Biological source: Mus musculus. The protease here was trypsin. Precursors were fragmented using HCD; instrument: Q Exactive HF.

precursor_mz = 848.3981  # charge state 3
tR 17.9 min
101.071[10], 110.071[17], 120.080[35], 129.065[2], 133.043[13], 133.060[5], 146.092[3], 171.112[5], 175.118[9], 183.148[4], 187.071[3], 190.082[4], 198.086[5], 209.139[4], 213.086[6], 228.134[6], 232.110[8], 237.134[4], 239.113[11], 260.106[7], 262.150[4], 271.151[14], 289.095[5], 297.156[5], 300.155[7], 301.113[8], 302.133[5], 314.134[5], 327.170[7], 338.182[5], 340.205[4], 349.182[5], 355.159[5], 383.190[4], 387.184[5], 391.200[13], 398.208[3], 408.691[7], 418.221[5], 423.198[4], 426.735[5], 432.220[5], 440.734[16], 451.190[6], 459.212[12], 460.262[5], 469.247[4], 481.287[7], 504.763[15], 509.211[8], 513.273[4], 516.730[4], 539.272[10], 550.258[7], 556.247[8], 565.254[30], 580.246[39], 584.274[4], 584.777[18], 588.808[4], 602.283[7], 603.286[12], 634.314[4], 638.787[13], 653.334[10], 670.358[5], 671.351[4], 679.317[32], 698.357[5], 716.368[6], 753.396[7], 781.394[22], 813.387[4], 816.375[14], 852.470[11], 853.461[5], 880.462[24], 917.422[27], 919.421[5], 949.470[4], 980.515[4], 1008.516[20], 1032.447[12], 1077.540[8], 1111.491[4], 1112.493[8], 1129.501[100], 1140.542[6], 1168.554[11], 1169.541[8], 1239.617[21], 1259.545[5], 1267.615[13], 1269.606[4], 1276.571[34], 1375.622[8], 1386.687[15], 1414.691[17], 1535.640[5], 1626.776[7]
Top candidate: GGRPLD[Carbamidomethyl]QVQC[Carbamidomethyl]VFPDTHVAC[Carbamidomethyl]SSR, probability 0.90
Mods: carbamidomethylation on D6, carbamidomethylation on C10 and carbamidomethylation on C19
Precursor error: -3.2 ppm
Matched intensity: 79%
Bonds covered: 18 of 21
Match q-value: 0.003
Species: Mus musculus
Order not fixed by the main ion series: G1-R3, P4-L5
Annotated peaks:
y1: 175.12
y2: 262.15
y3: 349.18
y4: 509.21
y5: 580.25
y6: 679.32
y7: 816.38
y7++: 408.69
y8: 917.42
y8++: 459.21
y9: 1032.45
y9++: 516.73
y10: 1129.50
y10++: 565.25
y11: 1276.57
y11++: 638.79
b3: 271.15
b5: 481.29
b6: 653.33
b6++: 327.17
b7: 781.39
b7++: 391.20
b8: 880.46
b8++: 440.73
b9: 1008.52
b9++: 504.76
b10: 1168.55
b10++: 584.78
b11: 1267.62
b11++: 634.31
b12: 1414.69
b14: 1626.78
y10-H2O: 1111.49
y10-H2O++: 556.25
y11-NH3: 1259.55
b8-NH3++: 432.22
a7: 753.40
a8: 852.47
a11: 1239.62
a12: 1386.69
int. VA: 171.11
int. HV-CO: 209.14
int. PD: 213.09
int. QV: 228.13
int. C[Carbamidomethyl]V-CO: 232.11
int. HV: 237.13
int. TH: 239.11
int. C[Carbamidomethyl]V: 260.11
int. QC[Carbamidomethyl]: 289.10
int. D[Carbamidomethyl]Q: 301.11
int. PDT: 314.13
int. THV: 338.18
int. PLD[Carbamidomethyl]: 383.19
int. PDTH: 451.19
int. PDTHV: 550.26
immonium Q: 101.07
immonium H: 110.07
immonium F: 120.08
immonium C(cam): 133.04